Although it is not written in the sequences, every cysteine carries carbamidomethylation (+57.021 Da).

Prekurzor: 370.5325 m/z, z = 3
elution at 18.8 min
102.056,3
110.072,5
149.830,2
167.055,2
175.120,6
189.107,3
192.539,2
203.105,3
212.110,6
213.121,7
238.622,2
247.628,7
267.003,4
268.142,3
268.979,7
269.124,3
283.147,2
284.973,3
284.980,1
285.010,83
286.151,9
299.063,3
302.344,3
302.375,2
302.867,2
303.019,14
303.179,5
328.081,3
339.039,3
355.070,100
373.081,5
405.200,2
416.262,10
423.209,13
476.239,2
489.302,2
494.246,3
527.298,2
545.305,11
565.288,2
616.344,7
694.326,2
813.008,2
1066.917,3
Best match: ERHAAELQR
Certainty: 0.99
PTMs: none | Theoretical neutral mass: 1108.5738 Da | Intensity explained: 30% | Cleavages seen: 7 of 8 | Protein's organism: Saccharomyces cerevisiae
Peak identities:
- a_1, 102.06
- imm H, 110.07
- y_1, 175.12
- b_3-H2O 2+, 203.11
- b_3 2+, 212.11
- b_4-H2O 2+, 238.62
- b_4 2+, 247.63
- b_2-H2O, 268.14
- b_2-NH3, 269.12
- b_5 2+, 283.15
- b_2, 286.15
- y_2, 303.18
- b_3-H2O, 405.20
- y_3, 416.26
- b_3, 423.21
- b_4-H2O, 476.24
- b_4, 494.25
- y_4-H2O, 527.30
- y_4, 545.31
- b_5, 565.29
- y_5, 616.34
- b_6, 694.33

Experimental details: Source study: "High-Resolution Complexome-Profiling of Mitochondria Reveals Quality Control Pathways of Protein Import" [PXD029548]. The sample analysed here came from Saccharomyces cerevisiae. Sample conditions: material: isolated mitochondria; extract: digitonin-solubilised protein complexes, blue native gel slice; fraction: gel slice 113. The proteins had been digested by trypsin. Instrument of acquisition: Orbitrap Exploris 480.